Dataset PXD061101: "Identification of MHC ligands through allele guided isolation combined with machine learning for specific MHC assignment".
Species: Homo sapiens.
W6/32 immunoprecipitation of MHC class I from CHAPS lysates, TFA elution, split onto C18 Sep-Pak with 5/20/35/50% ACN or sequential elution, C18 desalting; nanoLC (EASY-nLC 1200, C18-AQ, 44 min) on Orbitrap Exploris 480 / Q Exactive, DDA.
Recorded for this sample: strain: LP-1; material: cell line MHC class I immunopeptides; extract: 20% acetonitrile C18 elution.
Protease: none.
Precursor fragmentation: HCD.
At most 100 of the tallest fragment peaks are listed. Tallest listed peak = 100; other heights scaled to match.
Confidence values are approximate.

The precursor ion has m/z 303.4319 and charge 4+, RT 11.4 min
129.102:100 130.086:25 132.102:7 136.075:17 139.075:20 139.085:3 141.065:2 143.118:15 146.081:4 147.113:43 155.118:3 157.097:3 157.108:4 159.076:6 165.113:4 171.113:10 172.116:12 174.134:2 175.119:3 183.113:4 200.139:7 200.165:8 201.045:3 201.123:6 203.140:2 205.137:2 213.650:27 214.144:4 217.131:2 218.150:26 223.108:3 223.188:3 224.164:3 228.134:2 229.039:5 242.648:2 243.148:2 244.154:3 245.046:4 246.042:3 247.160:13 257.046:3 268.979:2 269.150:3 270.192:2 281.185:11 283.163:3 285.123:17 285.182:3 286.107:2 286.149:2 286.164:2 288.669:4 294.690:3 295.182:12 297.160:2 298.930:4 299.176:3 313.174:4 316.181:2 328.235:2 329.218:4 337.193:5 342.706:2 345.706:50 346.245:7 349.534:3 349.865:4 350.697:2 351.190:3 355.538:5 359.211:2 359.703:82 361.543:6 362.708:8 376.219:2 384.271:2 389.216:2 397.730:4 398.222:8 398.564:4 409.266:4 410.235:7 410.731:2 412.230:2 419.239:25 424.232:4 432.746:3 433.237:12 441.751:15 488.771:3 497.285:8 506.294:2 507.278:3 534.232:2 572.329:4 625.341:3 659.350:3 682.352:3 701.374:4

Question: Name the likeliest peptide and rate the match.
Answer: RIRYEFKAK
Probability: 99%

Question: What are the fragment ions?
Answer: 147.113 -> y1, 218.150 -> y2, 346.245 -> y3, 247.160 -> y4++, 270.192 -> b2, 213.650 -> b3++, 295.182 -> b4++, 359.703 -> b5++, 433.237 -> b6++, 497.285 -> b7++, 355.538 -> b8+++, 129.102 -> y1-H2O, 130.086 -> y1-NH3, 200.139 -> y2-H2O, 201.123 -> y2-NH3, 328.235 -> y3-H2O, 329.218 -> y3-NH3, 165.113 -> y3-NH3++, 409.266 -> b3-NH3, 205.137 -> b3-NH3++, 572.329 -> b4-NH3, 701.374 -> b5-NH3, 350.697 -> b5-H2O++, 351.190 -> b5-NH3++, 424.232 -> b6-H2O++, 488.771 -> b7-NH3++, 298.930 -> p-H2O++++, 299.176 -> p-NH3++++, 136.075 -> imm Y

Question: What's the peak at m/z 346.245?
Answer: m/z 346.245 is labelled y3, which refers to the last 3 residues (KAK), charge 1+.